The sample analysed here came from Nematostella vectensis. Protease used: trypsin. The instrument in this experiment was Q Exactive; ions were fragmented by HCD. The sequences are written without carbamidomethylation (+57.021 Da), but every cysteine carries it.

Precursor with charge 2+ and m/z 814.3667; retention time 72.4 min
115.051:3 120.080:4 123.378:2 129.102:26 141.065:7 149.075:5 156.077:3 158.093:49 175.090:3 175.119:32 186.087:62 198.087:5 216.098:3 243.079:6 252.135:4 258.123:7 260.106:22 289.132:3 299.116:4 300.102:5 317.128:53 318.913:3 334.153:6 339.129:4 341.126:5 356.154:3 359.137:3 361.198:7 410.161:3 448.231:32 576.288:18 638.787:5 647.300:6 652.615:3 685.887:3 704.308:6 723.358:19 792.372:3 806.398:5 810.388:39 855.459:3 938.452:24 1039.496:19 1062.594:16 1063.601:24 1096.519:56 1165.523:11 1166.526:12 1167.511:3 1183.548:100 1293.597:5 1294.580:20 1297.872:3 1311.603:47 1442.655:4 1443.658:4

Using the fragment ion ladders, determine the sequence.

The neutral mass calculated from the precursor m/z 814.3667 and charge 2+ is 1626.719 Da.

y series | from C-terminus | start H2O + H+ (19.018):
y1 175.119: +156.101 = R
y2 361.198: +186.079 = W
y3 448.231: +87.033 = S
y4 576.288: +128.057 = Q
y5 723.358: +147.070 = F
y6 810.388: +87.030 = S
y7 938.452: +128.064 = Q
y8 1039.496: +101.044 = T
y9 1096.519: +57.023 = G
y10 1183.548: +87.029 = S
y11 1311.603: +128.055 = Q
y12 1442.655: +131.052 = M
What remains between the final y ion and the whole peptide (MH+)? 185.07 = possibly A + N, or G + Q (order not shown)

b-ion series, N-terminus onward, starting at 1.007 (a proton):
b2 186.087: +185.080 = possibly A + N, or G + Q (order not shown)
b3 317.128: +131.041 = M

That gives [185.080 Da]MQSGTQSFQSWR; these steps do not settle the rest.

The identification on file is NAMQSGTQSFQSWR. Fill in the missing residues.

NA weighs 185.080, for the gap of 185.080.
Total: 1626.721 Da calculated, 1626.719 Da from the precursor.

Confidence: firm
Peak assignments: 175.119 y1 | 361.198 y2 | 448.231 y3 | 576.288 y4 | 723.358 y5 | 810.388 y6 | 938.452 y7 | 1039.496 y8 | 1096.519 y9 | 1183.548 y10 | 1311.603 y11 | 1442.655 y12 | 186.087 b2 | 317.128 b3 | 792.372 y6-H2O | 1166.526 y10-NH3 | 1293.597 y11-H2O | 1294.580 y11-NH3 | 647.300 y11-H2O++ | 299.116 b3-H2O | 300.102 b3-NH3 | 158.093 a2 | 289.132 a3 | 198.087 internal QS-H2O | 216.098 internal QS | 260.106 internal MQ | 120.080 immonium F | 1443.658 y12 isotope